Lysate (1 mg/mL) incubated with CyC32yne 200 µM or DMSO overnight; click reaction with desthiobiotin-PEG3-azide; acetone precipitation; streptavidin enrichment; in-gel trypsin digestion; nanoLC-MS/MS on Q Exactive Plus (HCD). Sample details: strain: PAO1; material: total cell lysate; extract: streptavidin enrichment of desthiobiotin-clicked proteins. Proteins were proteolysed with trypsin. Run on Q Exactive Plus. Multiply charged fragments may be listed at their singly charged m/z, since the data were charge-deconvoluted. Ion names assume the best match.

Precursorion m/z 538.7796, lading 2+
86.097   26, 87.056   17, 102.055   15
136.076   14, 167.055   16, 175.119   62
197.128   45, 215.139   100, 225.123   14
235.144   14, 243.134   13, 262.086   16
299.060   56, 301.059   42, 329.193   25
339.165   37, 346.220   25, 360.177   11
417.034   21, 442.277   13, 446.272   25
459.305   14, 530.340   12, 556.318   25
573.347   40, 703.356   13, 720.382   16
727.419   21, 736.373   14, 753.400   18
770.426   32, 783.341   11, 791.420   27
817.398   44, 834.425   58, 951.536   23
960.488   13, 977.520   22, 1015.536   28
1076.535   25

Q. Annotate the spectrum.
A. 175.119 y(1); 346.220 y(2); 459.305 y(3); 573.347 y(4); 720.382 y(5); 834.425 y(6); 243.134 b(2); 329.193 y(2)-17; 442.277 y(3)-17; 556.318 y(4)-17; 703.356 y(5)-17; 770.426 y(6)-64; 817.398 y(6)-17; 225.123 b(2)-18; 339.165 b(3)-18; 102.055 a(1); 215.139 a(2); 262.086 NM(ox) internal; 86.097 imm. L/I; 87.056 imm. N

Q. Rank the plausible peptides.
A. EINM(ox)NIK(carb)R (90%)